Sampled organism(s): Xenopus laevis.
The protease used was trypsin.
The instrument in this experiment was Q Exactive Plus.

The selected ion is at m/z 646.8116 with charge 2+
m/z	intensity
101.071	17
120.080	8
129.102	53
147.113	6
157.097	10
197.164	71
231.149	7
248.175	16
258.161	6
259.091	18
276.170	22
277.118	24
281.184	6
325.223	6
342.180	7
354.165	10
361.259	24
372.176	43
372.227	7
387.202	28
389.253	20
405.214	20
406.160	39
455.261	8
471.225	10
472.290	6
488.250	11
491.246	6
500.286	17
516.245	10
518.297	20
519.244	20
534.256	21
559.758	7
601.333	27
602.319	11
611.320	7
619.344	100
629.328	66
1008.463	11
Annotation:
| m/z | ion |
|---|---|
| 147.113 | y1 +K |
| 1008.463 | y9 |
| 157.097 | b2 +GV |
| 559.758 | y10-H2O 2+ |
| 129.102 | a2 |
| 101.071 | Q immonium |
Call: GVQSNGEEMTLK
Certainty: 90%
Modified residues: none
Molecular formula: C52H89N15O21S
Monoisotopic mass: 1291.6078 Da
Explained intensity: 13%
Backbone bonds with an ion: 3 of 11
Observed mass: 1291.609 Da